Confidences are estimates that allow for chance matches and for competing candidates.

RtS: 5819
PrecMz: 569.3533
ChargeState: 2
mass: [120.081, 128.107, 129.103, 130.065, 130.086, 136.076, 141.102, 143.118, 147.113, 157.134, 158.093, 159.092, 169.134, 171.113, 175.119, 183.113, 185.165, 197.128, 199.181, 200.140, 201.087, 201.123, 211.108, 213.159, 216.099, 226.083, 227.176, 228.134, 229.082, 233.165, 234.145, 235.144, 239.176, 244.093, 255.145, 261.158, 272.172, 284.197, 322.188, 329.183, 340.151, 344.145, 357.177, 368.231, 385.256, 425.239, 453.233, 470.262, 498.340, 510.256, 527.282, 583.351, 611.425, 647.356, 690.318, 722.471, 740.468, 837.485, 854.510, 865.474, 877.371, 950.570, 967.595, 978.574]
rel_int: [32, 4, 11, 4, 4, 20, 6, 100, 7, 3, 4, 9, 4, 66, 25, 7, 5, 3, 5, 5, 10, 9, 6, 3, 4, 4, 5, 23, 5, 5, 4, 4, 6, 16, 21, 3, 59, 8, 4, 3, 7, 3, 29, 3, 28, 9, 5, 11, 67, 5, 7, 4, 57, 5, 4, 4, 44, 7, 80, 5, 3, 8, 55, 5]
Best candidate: AVLNEILIPR
Confidence: almost certain
Formula: C52H92N14O14 | Intensity explained: 77% | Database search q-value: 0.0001 | Order not shown by the fragments: A1-V2
Peak annotations:
- a2, 143.118
- y7, 854.510
- y4, 498.340
- b2, 171.113
- y2, 272.172
- y5, 611.425
- y8, 967.595
- y6, 740.468
- int(LNE), 357.177
- y3, 385.256
- y1, 175.119
- int(LN), 228.134
- y2-NH3, 255.145
- int(NE), 244.093
- int(LNEI), 470.262
- b3, 284.197
- y8-NH3, 950.570
- y7-NH3, 837.485
- b5, 527.282
- int(IL-CO), 199.181
- int(IL), 227.176
- b5-NH3, 510.256
- int(VL-CO), 185.165
- int(LN-CO), 200.140
- int(NE-CO), 216.099
- y1-NH3, 158.093
- int(NE-H2O), 226.083
- y3-NH3, 368.231
- int(VL), 213.159

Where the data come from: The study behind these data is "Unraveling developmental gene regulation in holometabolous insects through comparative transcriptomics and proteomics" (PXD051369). This sample is of Bombyx mori origin. Experimental condition: material: whole animal; time: egg, freshly laid (white); stage: egg. The proteins were cleaved with trypsin. Instrument: Orbitrap Exploris 480, HCD.